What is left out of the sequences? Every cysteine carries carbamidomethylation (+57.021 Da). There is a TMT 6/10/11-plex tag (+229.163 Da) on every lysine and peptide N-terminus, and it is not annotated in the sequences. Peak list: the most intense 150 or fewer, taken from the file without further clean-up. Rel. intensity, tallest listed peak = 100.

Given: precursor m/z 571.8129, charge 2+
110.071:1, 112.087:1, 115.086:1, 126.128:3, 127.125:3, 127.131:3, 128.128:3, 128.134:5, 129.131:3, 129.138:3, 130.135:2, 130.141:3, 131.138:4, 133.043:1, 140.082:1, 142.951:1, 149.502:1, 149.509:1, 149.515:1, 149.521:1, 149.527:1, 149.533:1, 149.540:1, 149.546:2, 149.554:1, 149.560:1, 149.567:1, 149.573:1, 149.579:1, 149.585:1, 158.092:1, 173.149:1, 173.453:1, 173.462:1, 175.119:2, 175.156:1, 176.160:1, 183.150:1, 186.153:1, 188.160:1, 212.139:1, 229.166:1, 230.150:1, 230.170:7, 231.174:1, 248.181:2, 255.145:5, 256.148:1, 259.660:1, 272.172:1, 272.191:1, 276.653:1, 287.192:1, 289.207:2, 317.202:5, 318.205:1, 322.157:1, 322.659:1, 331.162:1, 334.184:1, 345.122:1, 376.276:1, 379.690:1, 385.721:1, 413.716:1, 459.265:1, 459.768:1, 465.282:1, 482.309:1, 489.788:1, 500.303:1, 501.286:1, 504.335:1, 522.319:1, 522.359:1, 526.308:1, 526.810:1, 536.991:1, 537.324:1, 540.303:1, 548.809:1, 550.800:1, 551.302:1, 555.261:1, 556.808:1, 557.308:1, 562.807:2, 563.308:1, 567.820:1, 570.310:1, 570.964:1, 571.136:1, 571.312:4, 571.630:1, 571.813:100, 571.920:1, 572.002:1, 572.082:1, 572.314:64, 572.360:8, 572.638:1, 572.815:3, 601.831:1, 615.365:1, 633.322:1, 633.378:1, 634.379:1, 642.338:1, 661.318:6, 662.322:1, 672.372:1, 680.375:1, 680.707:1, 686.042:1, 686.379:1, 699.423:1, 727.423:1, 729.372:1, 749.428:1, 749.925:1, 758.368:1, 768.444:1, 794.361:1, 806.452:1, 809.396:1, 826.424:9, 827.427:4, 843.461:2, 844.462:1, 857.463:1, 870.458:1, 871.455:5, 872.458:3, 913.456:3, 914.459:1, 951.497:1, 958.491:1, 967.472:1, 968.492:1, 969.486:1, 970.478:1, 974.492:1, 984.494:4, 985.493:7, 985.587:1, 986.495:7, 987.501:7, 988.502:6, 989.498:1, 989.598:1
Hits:
1. SPSCPLPR (confidence 99%)
Mods: only the fixed ones
Precursor mass error: -0.4 ppm
Intensity explained: 55%
Cleavages seen: 7 of 7
Organism: Homo sapiens
Observed mass: 1141.611 Da
Order taken from the database: none
Fragment assignments: 112.087 is Imm-R-NH3; 126.128 is tag reporter; 127.125 is tag reporter; 127.131 is tag reporter; 128.128 is tag reporter; 128.134 is tag reporter; 129.131 is tag reporter; 129.138 is tag reporter; 130.135 is tag reporter; 130.141 is tag reporter; 131.138 is tag reporter; 133.043 is Imm-C(cam); 158.092 is y1-NH3+; 175.119 is y1+; 230.170 is tag ion; 231.174 is tag ion isotope; 255.145 is y2-NH3+; 256.148 is y2-NH3+ isotope; 272.172 is y2+; 289.207 is a1+; 317.202 is b1+; 318.205 is b1+ isotope; 345.122 is internal PSC; 413.716 is y7++; 465.282 is y4-NH3+; 482.309 is y4+; 501.286 is b3+; 555.261 is internal PSCPL; 562.807 is parent-H2O++; 563.308 is parent-H2O++ isotope; 571.813 is parent++; 633.322 is a4+; 642.338 is y5+; 661.318 is b4+; 662.322 is b4+ isotope; 729.372 is y6+; 758.368 is b5+; 809.396 is y7-NH3+; 826.424 is y7+; 827.427 is y7+ isotope; 843.461 is a6+; 844.462 is a6+ isotope; 871.455 is b6+; 872.458 is b6+ isotope

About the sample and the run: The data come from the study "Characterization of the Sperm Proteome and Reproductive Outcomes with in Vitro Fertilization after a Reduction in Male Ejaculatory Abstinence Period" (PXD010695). The sample was sourced from Homo sapiens. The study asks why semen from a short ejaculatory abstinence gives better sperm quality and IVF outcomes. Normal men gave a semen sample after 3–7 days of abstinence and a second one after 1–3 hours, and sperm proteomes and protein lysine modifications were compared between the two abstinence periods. Recorded for this sample: material: sperm from semen; clinical group: normal. The protease used was trypsin. Measured on Orbitrap Fusion (HCD).